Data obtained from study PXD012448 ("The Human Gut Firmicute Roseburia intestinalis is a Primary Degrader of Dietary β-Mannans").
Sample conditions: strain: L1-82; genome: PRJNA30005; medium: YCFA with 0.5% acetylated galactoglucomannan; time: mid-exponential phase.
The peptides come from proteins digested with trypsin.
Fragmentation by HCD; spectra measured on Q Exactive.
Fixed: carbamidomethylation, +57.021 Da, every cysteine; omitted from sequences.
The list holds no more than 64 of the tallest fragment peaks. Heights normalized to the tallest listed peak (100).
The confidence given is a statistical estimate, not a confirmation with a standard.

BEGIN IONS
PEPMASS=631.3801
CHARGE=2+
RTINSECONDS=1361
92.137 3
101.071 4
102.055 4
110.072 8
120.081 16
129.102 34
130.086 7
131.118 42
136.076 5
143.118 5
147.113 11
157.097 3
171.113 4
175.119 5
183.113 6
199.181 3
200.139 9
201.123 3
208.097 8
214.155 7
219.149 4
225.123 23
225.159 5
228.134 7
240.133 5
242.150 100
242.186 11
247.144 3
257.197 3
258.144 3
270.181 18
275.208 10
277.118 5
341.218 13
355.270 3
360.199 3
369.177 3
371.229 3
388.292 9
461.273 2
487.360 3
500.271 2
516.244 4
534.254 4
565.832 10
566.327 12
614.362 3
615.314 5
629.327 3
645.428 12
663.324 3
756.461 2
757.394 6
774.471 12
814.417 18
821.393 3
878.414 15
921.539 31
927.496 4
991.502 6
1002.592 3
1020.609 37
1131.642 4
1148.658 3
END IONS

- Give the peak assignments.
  {"b2+": 242.150, "y9+": 1020.609, "y1-H2O+": 129.102, "y8+": 921.539, "b2-NH3+": 225.123, "imm. F": 120.081, "b3+": 341.218, "y6+": 645.428, "y7+": 774.471, "y10-NH3++": 566.327, "internal-LK": 242.186, "y1+": 147.113, "y2+": 275.208, "y10-H2O++": 565.832, "internal-QV-CO": 200.139, "y3+": 388.292, "internal-QV": 228.134, "a2+": 214.155, "y1-NH3+": 130.086, "internal-TV-H2O": 183.113, "b7-H2O+": 757.394, "internal-GTV-H2O": 240.133, "internal-FE": 277.118, "imm. E": 102.055, "imm. Q": 101.071, "internal-VF-CO": 219.149, "y10-NH3+": 1131.642, "y4+": 487.360, "internal-GTV": 258.144, "y2-H2O+": 257.197, "internal-TV": 201.123, "internal-VF": 247.144, "internal-GTVL": 371.229, "y9-H2O+": 1002.592, "y10+": 1148.658, "y8++": 461.273, "y7-H2O+": 756.461}

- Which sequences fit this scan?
  IQVFEGTVLKK - high
Probably mixed in: VGILGGTGM(+15.99)VGQR/2 at m/z 630.84, with b2+ 157.097, y1+ 175.119, b3+ 270.181, y3+ 360.199, y6+ 663.324, y8+ 821.393, y9+ 878.414, y10+ 991.502